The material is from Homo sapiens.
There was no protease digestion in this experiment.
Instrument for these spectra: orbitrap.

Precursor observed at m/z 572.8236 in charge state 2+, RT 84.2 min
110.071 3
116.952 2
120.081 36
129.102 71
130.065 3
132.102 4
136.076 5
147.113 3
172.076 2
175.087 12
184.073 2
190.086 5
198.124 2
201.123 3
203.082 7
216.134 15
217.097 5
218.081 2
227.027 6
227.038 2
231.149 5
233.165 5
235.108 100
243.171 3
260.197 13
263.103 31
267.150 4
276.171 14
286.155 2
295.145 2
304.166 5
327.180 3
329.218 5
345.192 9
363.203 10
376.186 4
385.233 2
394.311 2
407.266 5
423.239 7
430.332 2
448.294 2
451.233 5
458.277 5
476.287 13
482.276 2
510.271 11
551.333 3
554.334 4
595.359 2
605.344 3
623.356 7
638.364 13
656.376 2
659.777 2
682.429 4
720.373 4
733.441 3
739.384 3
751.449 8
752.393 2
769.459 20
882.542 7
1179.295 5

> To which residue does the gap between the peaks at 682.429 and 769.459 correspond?
Difference 87.030, in line with serine (S) (residue mass 87.032).

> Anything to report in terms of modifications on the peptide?
None.

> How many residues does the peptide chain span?
Its length is 9 residues.

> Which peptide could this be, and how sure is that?
  DFISKFFKL 99%

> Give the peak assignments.
imm F = 120.081, y1 = 132.102, internal-SK-18 = 198.124, internal-IS = 201.123, internal-SK = 216.134, a2 = 235.108, y2-17 = 243.171, y2 = 260.197, b2 = 263.103, internal-FF-28 = 267.150, internal-KF = 276.171, internal-FF = 295.145, internal-ISK = 329.218, internal-SKF-18 = 345.192, internal-SKF = 363.203, b3 = 376.186, y6^2 = 385.233, y3 = 407.266, internal-KFF = 423.239, internal-FISK = 476.287, internal-SKFF = 510.271, internal-KFFK = 551.333, y4 = 554.334, y5 = 682.429, b6-18 = 720.373, y6-18 = 751.449, y6 = 769.459, y7 = 882.542

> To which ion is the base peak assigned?
m/z 235.108 is a2: the first 2 residues (DF), charge 1+, minus CO.

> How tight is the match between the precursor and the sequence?
That is an error of -0.2 ppm, since the calculated m/z is 572.8237.